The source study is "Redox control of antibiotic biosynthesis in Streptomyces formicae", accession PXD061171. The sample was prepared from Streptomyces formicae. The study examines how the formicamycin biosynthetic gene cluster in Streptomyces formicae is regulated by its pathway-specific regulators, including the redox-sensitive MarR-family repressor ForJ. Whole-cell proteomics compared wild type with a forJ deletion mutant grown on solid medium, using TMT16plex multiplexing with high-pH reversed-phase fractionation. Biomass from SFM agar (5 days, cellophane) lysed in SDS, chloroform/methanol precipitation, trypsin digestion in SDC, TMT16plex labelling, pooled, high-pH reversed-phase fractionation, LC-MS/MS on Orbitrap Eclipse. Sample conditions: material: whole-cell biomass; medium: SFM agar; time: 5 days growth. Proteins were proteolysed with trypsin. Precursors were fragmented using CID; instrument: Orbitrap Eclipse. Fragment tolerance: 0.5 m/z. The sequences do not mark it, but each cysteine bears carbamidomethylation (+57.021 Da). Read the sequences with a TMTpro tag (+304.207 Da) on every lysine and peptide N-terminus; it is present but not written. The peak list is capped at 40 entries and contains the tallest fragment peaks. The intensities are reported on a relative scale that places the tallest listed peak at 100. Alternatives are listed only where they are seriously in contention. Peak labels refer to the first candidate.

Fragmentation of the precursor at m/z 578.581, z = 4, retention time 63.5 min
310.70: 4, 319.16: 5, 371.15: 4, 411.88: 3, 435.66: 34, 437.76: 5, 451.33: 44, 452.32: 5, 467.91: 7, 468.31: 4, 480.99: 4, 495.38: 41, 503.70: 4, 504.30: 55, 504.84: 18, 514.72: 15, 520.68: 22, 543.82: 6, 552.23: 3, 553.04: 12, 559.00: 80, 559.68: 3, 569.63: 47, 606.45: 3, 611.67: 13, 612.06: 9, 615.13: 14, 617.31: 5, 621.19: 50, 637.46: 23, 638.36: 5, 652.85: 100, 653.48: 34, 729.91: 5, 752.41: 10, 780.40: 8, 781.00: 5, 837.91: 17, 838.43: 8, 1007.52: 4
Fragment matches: 319.16 y2 2+, 435.66 b6 3+, 437.76 b2 2+, 451.33 y1, 452.32 y1 isotope, 504.30 y6 2+, 520.68 b9 3+, 543.82 b4 2+, 559.00 b10 3+, 621.19 b11 3+, 637.46 y2, 638.36 y2 isotope, 652.85 b6 2+, 729.91 b8 2+, 752.41 y3, 780.40 b9 2+, 837.91 b10 2+, 1007.52 y6
Rank 1: HKPDFAPGTDWK
Match confidence: high, 99%
Chemical formula: C89[13C]21H166N20[15N]6O27
Backbone bonds with an ion: 7 of 11
Species: Streptomyces formicae